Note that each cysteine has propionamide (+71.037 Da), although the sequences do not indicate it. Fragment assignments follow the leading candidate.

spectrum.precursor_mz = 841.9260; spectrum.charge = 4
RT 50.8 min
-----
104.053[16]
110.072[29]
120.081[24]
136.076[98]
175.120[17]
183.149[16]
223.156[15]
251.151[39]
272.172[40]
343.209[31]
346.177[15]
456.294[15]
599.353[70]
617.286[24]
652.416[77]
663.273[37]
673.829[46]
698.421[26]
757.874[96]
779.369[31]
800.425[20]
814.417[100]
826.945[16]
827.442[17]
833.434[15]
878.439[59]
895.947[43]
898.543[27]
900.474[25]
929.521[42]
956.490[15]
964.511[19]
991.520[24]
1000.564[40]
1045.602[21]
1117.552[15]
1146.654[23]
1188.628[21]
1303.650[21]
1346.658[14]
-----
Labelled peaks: 104.053 imm M, 110.072 imm H, 136.076 imm Y, 175.120 y(1), 223.156 a(2), 251.151 b(2), 272.172 y(2), 343.209 y(3), 456.294 y(4), 617.286 b(12)²⁺, 652.416 y(6), 673.829 b(13)²⁺, 757.874 b(15)²⁺, 814.417 b(16)²⁺, 895.947 b(17)²⁺, 929.521 y(8), 1000.564 y(9), 1117.552 b(22)²⁺, 1188.628 y(11), 1303.650 y(12), 1346.658 b(13)
Rank 1: HLGPYADGHLGDLPAIYVTADGMANYPVLAPR, probability 99%
Mass error: +1.1 ppm; Share of listed intensity explained: 63%; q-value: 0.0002; Neutral mass: 3363.675 Da; Residues whose order the peaks leave open: H1-L2, G3-D12, P14-A15, V18-A20, N25-Y26, P27-V28

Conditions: enzyme=trypsin. Mass spectrometer: Q Exactive.